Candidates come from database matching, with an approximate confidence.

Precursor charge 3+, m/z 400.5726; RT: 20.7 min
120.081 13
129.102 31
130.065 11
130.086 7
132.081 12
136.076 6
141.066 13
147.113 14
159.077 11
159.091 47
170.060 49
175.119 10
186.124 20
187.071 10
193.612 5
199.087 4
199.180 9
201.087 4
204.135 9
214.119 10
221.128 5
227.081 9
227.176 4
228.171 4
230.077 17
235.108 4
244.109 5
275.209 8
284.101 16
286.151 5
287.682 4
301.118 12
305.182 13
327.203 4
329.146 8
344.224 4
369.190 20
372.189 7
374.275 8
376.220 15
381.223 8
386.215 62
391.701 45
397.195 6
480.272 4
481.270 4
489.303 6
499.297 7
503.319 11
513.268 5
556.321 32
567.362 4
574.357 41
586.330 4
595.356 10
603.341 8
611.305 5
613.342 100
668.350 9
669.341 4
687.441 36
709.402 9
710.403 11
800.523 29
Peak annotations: 574.357 y5, 687.441 y6, 556.321 y10-NH3++, 129.102 y1-H2O, 800.523 y7, 147.113 y1, 301.118 b3, 159.077 a2, 503.319 y4, 187.071 b2, 374.275 y3, 275.209 y2, 329.146 DNV internal, 130.086 y1-NH3, 513.268 b5, 327.203 NVL internal, 344.224 y6++, 287.682 y5++
Proposed sequence: ADNVLIAEVKK
Conf.: 99%
Formula: C53H94N14O17
Monoisotopic mass: 1198.6921 Da
Share of listed intensity explained: 30%
Backbone bonds with an ion: 9 of 10
Protein: Aminoglycoside phosphotransferase (Celly_1374, F0RHT7)
Position in protein: 197-207
Stretches of unproven order: A1-D2
Likely co-fragmented peptide: ERLPVNLATGK (3+), giving 204.135 y2, 286.151 b2, 305.182 y3, 376.220 y4, 489.303 y5, 595.356 b5, 709.402 b6

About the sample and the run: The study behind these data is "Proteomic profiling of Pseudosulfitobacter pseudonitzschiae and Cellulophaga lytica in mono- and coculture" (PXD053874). Species in the dataset: Cellulophaga lytica and Pseudosulfitobacter pseudonitzschiae. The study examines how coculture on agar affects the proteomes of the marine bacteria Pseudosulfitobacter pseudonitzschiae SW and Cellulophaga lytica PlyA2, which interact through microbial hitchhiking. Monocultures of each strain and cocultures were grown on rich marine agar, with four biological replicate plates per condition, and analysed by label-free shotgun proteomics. Digested with trypsin. Acquisition details: instrument Orbitrap Exploris 480, fragmentation HCD.